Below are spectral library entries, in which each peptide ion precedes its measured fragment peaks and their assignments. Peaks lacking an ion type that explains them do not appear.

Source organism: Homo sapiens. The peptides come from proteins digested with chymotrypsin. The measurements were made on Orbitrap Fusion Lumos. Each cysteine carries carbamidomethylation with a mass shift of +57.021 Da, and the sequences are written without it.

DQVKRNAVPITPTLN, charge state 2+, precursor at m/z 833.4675
101.072   5.9 "imm. Q"
133.062   15.0 "y1"
171.114   8.3 "int. AV"
181.098   17.6 "int. TP-H2O"
183.150   10.7 "int. PI-CO"
187.144   4.2 "int. IT-CO"
199.109   22.2 "int. TP"
211.145   10.0 "int. PI"
215.140   8.7 "int. IT"
229.118   5.1 "y2-NH3"
244.094   14.4 "b2"
246.146   26.3 "y2"
282.148   6.6 "int. TPT-H2O"
294.183   26.5 "int. PIT-H2O"
300.158   4.5 "int. TPT"
312.194   29.0 "int. PIT"
347.195   6.7 "y3"
413.243   4.6 "int. ITPT"
426.238   5.2 "y4-H2O"
427.221   21.4 "y4-NH3"
444.248   82.8 "y4"
456.259   4.9 "b8++"
504.788   6.9 "b9++"
528.270   4.3 "y5-NH3"
545.296   19.9 "y5"
561.334   6.5 "b10++"
602.849   5.3 "b11-H2O++"
611.853   14.9 "b11++"
623.383   6.3 "int. PITPTL"
701.900   14.2 "b13-H2O++"
710.902   8.0 "b13++"
738.414   4.6 "y7-NH3"
755.435   22.0 "y7"
784.447   5.6 "a7"
812.444   10.2 "b7"
813.434   4.0 "b7 M+1"
824.956   4.8 "precursor-NH3++"
883.516   44.4 "a8"
894.484   6.4 "b8-NH3"
911.510   100.0 "b8"
1093.653   21.1 "a10"
1121.651   25.6 "b10"
1194.702   23.5 "a11"
1204.687   40.4 "b11-H2O"
1222.696   51.8 "b11"
Confidence in the match: almost certain